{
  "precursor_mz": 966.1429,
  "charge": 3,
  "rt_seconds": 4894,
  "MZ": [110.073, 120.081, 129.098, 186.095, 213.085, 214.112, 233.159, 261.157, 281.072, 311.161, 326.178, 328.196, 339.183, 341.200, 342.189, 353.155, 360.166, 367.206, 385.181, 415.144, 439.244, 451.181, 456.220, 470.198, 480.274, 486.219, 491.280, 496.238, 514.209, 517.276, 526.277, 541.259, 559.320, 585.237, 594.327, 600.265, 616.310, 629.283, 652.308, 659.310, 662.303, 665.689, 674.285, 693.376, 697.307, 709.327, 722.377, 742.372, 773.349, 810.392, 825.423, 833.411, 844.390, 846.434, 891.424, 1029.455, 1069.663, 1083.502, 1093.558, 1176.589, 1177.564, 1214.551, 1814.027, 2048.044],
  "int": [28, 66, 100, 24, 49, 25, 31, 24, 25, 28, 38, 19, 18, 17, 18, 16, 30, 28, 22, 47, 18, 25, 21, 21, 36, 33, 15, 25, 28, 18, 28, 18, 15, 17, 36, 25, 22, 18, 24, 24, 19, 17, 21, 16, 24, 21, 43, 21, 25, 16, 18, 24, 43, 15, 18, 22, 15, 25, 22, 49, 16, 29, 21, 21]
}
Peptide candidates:
1. KMPDSDVAGQANVFIFPDLEAGNIGYK: good
Modifications: none
Formula: C130H198N32O41S
Calculated mass: 2895.4113 Da
Precursor error: -1.5 ppm
Bond coverage: 10 of 26
Protein's organism: Corynebacterium glutamicum
Neutral mass: 2895.407 Da
Residues whose order the peaks leave open: K1-D6, G9-Q10, A11-N12, V13-F16, P17-E20, I24-K27
Assignments: 120.081 = immonium F; 1176.589 = y(11); 415.144 = internal PDSD; 722.377 = y(7); 844.390 = b(8); 326.178 = y(6)²⁺; 480.274 = y(4); 594.327 = y(5); 1214.551 = b(12); 773.349 = b(7); 833.411 = y(8)-H2O; 1029.455 = b(10); 674.285 = b(6); 339.183 = b(3)-H2O

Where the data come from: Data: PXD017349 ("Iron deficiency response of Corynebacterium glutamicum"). organism=Corynebacterium glutamicum ATCC 13032. Sample conditions: strain: ATCC 13032; genotype: wild type; material: cells; medium: glucose minimal medium; time: late exponential phase; treatment: regular iron; dose: 36 µM iron. Proteins were proteolysed with trypsin. Instrument: TripleTOF 6600.